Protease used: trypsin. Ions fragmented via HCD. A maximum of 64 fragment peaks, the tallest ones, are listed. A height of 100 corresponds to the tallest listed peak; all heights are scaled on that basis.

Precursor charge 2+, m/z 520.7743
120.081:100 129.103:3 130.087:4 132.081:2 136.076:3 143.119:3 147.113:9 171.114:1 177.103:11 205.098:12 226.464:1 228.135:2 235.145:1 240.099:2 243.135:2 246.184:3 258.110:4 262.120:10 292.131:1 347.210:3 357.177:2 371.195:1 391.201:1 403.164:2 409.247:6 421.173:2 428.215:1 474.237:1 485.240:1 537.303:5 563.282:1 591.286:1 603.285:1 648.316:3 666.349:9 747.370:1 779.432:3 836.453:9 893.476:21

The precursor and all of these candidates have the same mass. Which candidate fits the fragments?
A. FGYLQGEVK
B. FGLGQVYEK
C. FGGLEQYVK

Candidate C: FGGLEQYVK. Matching b and y ions: 5 for A, 5 for B and 10 for C.

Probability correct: 99%
Annotated peaks: y1 147.113, y2 246.184, y3 409.247, y4 537.303, y5 666.349, y6 779.432, y7 836.453, y8 893.476, b2 205.098, b3 262.120, y1-H2O 129.103, y1-NH3 130.087, a2 177.103, internal-GL-CO 143.119, internal-GL 171.114, internal-GGL 228.135, internal-EQ-H2O 240.099, internal-LE 243.135, internal-EQ 258.110, internal-QY 292.131, internal-GGLE 357.177, internal-LEQ 371.195, internal-QYV 391.201, internal-EQY-H2O 403.164, internal-EQY 421.173, internal-GLEQ 428.215, Imm-F 120.081, Imm-Y 136.076